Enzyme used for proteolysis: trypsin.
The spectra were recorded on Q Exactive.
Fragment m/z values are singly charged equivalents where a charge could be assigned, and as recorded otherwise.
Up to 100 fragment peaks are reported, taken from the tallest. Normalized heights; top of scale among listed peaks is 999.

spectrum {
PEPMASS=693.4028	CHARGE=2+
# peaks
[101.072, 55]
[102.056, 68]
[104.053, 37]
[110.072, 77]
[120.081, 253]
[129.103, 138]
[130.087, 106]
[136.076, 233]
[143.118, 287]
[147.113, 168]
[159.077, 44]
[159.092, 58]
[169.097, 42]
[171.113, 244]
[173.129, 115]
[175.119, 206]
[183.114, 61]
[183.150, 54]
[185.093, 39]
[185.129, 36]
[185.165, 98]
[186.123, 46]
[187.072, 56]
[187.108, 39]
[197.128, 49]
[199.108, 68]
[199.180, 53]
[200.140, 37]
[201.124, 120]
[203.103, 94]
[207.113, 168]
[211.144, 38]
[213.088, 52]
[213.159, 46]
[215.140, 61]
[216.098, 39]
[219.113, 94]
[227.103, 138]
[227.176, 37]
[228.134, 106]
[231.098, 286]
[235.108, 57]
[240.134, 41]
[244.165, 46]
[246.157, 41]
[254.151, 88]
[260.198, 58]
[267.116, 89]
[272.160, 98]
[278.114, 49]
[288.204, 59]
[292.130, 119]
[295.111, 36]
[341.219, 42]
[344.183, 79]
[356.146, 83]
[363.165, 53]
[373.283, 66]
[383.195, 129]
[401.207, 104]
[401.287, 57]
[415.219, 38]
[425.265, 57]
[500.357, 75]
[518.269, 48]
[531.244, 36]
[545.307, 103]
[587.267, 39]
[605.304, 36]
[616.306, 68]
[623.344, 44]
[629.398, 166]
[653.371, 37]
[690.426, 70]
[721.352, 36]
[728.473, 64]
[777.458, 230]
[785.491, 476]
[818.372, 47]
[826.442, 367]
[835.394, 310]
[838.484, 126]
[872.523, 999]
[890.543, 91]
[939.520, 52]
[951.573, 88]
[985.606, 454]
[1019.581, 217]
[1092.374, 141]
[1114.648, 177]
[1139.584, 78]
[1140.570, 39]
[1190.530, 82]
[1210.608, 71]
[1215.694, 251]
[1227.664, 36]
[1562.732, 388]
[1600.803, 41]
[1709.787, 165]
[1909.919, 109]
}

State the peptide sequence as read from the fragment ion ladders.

The precursor's neutral mass is 1384.791 Da, given m/z 693.4028 and charge 2+.

Reading the y ions from the C-terminus, with water plus a proton (19.018) as the start:
y1 175.119: +156.101 = R
y2 288.204: +113.085 = L/I
y3 401.287: +113.083 = L/I
y4 500.357: +99.070 = V
y5 629.398: +129.041 = E
y6 728.473: +99.075 = V
y7 785.491: +57.018 = G
y8 872.523: +87.032 = S
y9 985.606: +113.083 = L/I
y10 1114.648: +129.042 = E
y11 1215.694: +101.046 = T
MH+ - last y ion: 170.10 = a gap, perhaps A + V, or G + L/I

Starting from a proton (1.007), the b series reads from the N-terminus:
b2 171.113: +170.106 = a gap, perhaps A + V, or G + L/I
b3 272.160: +101.047 = T
b4 401.207: +129.047 = E

Reading, N- to C-terminus: {170.106}TELSGVEVLLR (unresolved stretches are given as masses). I and L are not distinguished.

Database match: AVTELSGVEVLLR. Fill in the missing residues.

AV weighs 170.106, for the gap of 170.106.
Calculated mass 1384.793 Da; observed 1384.791 Da.

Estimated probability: 99%
Peak labels:
m/z 102.056: imm E
m/z 143.118: a2
m/z 171.113: b2
m/z 175.119: y1
m/z 244.165: a3
m/z 254.151: b3-H2O
m/z 272.160: b3
m/z 288.204: y2
m/z 344.183: int(TEL)
m/z 383.195: b4-H2O
m/z 401.207: b4
m/z 401.287: y3
m/z 500.357: y4
m/z 629.398: y5
m/z 728.473: y6
m/z 785.491: y7
m/z 872.523: y8
m/z 985.606: y9
m/z 1114.648: y10
m/z 1215.694: y11